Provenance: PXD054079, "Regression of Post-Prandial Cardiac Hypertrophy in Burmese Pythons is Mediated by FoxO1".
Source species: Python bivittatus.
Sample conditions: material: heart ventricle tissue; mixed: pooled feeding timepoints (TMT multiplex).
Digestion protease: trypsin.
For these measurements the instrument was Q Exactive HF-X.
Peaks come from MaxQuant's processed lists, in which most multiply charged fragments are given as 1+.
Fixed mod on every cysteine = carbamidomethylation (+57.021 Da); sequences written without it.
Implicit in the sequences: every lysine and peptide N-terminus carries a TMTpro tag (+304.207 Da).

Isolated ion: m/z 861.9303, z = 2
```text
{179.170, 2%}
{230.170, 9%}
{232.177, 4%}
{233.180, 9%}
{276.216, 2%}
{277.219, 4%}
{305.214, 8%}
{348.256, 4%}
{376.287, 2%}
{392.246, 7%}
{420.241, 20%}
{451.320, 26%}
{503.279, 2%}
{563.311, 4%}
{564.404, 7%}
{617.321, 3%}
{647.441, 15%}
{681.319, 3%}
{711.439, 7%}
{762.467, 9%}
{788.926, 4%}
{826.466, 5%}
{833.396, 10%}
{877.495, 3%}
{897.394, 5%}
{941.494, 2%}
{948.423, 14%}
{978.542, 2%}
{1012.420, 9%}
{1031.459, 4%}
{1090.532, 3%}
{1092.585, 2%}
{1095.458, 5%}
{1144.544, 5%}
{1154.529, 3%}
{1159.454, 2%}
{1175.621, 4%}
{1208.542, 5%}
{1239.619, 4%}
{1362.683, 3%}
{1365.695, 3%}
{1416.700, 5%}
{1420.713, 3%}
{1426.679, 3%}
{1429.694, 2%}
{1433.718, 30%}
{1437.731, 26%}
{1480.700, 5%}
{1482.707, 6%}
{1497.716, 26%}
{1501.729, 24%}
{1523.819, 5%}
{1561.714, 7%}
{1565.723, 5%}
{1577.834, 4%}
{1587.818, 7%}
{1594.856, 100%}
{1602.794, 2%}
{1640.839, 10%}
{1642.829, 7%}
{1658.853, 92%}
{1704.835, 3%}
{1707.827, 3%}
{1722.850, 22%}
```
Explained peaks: 451.320: y1 +K | 564.404: y2 +I | 711.439: y3 +M[+15.9949] | 826.466: y4 +D | 941.494: y5 +D | 420.241: b1 +D | 681.319: b3 +M[+15.9949]N | 897.394: b5 +TD | 1012.420: b6 +D | 1159.454: b7 +M[+15.9949] | 647.441: y3-CH4SO | 762.467: y4-CH4SO | 877.495: y5-CH4SO | 978.542: y6-CH4SO | 1092.585: y7-CH4SO | 1239.619: y8-CH4SO | 503.279: b2-CH4SO | 617.321: b3-CH4SO | 833.396: b5-CH4SO | 948.423: b6-CH4SO | 1095.458: b7-CH4SO | 1208.542: b8-CH4SO | 392.246: a1 | 1722.850: p | 305.214: cleaved tag
Plausible peptides:
1. DM[+15.9949]NTDDM[+15.9949]IK 90%
PTMs: oxidation on M2 and oxidation on M7
Chemical formula: C58[13C]14H121N13[15N]4O26S2
Backbone bonds with an ion: 7 of 8
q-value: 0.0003
Protein's organism: Python bivittatus
Precursor neutral mass: 1721.846 Da
Residues the ladder does not order: M2-N3